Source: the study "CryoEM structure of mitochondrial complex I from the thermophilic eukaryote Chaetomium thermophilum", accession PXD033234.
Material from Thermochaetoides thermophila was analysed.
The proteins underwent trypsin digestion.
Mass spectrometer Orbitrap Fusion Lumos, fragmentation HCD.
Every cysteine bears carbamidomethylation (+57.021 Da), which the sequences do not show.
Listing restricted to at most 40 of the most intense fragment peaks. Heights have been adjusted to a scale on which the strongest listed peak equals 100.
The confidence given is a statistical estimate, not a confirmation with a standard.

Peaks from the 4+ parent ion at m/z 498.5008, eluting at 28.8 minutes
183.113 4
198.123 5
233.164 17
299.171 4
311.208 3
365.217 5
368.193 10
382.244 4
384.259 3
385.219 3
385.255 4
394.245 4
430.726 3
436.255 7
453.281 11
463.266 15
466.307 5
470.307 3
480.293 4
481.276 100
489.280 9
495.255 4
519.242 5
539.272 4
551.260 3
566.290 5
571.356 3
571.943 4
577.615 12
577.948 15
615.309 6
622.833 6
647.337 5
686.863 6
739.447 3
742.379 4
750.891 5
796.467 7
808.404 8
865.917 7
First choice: FLDDQQIRDNVKDQEK (confidence 99%)
Precursor mass error: -0.7 ppm
Bond coverage: 10 of 15
Protein: Terpene cyclase/mutase family member (CTHT_0027770, G0S783)
Location: 447-462
Species: Chaetomium thermophilum
Precursor neutral mass: 1989.974 Da
Peak assignments:
  233.164 a2
  385.219 int(IRD)
  430.726 y7^2+
  519.242 y4
  539.272 y13^3+
  566.290 y9^2+
  577.615 y14^3+
  577.948 y14^3+ iso1
  615.309 y15^3+
  622.833 y10^2+
  647.337 y5
  686.863 y11^2+
  742.379 y12-NH3^2+
  750.891 y12^2+
  808.404 y13^2+
  865.917 y14^2+